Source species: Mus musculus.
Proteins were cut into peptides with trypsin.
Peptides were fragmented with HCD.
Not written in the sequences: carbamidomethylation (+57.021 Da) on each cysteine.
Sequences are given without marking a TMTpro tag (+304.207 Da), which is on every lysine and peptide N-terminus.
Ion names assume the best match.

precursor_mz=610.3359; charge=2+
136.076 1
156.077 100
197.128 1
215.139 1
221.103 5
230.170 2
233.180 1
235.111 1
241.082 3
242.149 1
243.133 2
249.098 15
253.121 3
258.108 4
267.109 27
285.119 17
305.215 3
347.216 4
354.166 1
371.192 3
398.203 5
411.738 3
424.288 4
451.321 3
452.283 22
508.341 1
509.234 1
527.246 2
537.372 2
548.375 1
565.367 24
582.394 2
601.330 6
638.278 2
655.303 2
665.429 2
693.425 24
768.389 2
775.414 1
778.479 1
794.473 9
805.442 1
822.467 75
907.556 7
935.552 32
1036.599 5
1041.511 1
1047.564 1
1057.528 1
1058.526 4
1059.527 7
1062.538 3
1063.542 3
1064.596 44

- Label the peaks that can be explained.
  y1	156.077
b4	822.467
b6	1064.596
b5	935.552
y2-H2O	267.109
b2	565.367
b3	693.425
b1	452.283
y2	285.119
a4	794.473
a5	907.556
precursor-H2O++	601.330
y3	398.203
a6	1036.599
a1	424.288
internal QE	258.108
internal IQE	371.192
intact tag	305.215
a2	537.372
y5-NH3	638.278
y6	768.389
internal EI	243.133
a3	665.429
y4	527.246
y5	655.303
b6-NH3	1047.564
internal EI-CO	215.139
b4-NH3	805.442
y4-H2O	509.234
internal IQ	242.149

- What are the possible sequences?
  FIQEIEH - 0.99